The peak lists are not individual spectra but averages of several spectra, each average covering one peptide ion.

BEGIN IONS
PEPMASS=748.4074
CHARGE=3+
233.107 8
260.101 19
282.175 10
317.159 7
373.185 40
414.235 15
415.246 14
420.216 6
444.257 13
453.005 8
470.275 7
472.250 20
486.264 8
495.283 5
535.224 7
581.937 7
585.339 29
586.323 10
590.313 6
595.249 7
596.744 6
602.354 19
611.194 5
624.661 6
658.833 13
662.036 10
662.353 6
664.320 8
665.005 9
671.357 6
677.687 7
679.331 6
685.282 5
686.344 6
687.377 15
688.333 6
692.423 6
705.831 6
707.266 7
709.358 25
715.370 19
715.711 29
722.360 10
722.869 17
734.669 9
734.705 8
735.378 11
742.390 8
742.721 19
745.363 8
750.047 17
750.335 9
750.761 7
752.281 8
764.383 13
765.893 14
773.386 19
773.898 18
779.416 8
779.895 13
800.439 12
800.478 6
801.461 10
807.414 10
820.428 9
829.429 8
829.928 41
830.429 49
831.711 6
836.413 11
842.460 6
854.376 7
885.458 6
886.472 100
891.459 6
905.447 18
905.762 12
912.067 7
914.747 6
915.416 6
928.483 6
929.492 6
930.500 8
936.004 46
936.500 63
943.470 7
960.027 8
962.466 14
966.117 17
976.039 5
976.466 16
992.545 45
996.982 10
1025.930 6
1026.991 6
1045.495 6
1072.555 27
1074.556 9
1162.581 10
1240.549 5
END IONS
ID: VC[Carbamidomethyl]LVLLQTHHNQLTATPAAR
Chance of being right: 99%
Mods: carbamidomethylation on C2; Theoretical neutral mass: 2242.2005 Da; Order not shown by the fragments: H10-Q12, A15-T16, P17-R20
Interpreted peaks:
260.101: b2
373.185: b3
414.235: y4
444.257: a4
472.250: b4
486.264: internal-C[Carbamidomethyl]LVL
585.339: b5
586.323: y6
590.313: y11 2+
658.833: y12 2+
662.036: y18 3+
687.377: y7
709.358: y13 2+
715.370: y19 3+
715.711: y19 3+ 13C
722.360: b12 2+
722.869: b12 2+ 13C
742.390: p-H2O 3+
742.721: p-NH3 3+
764.383: y14-H2O 2+
773.386: y14 2+
773.898: y14 2+ 13C
800.439: y8
820.428: b14-H2O 2+
829.429: b14 2+
829.928: y15 2+
830.429: y15 2+ 13C
886.472: y16 2+
936.004: y17 2+
936.500: y17 2+ 13C
992.545: y18 2+
1072.555: y19 2+
1162.581: y11-NH3

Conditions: This sample is of Zea mays origin. Fragmentation: CID.